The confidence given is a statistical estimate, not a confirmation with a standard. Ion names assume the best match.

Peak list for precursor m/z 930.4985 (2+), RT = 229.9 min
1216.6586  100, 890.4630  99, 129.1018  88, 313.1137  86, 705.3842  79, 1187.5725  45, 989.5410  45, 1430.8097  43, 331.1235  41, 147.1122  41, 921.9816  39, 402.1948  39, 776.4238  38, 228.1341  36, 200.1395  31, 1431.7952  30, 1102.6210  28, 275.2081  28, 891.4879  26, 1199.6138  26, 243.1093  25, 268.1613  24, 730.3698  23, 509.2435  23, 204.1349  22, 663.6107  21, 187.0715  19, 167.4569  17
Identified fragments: 147.1122 [y1] | 275.2081 [y2] | 705.3842 [y6] | 776.4238 [y7] | 890.4630 [y8] | 989.5410 [y9] | 1102.6210 [y10] | 1216.6586 [y11] | 1430.8097 [y13] | 187.0715 [b2] | 331.1235 [b4] | 129.1018 [y1-H2O] | 313.1137 [b4-H2O] | 921.9816 [prec-NH3++] | 200.1395 [int(AK)] | 228.1341 [int(LN)]
Hits:
1. DASGVTLNLVNAPDFAKK, confident
Molecular formula: C82H134N22O27
Precursor error: +1.9 ppm
Matched intensity: 72%
Protein match: D-3-phosphoglycerate dehydrogenase (TRIADDRAFT_37449, B3RTC6)
Precursor neutral mass: 1858.982 Da
Residues the ladder does not order: D1-A2, S3-G4, T6-L7, P13-A16

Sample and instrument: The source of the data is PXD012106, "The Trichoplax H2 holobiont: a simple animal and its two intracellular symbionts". The sample analysed here came from Trichoplax sp. H2. Sample conditions: material: whole animals. The proteins had been digested by trypsin. Recorded with HCD fragmentation (instrument: Q Exactive).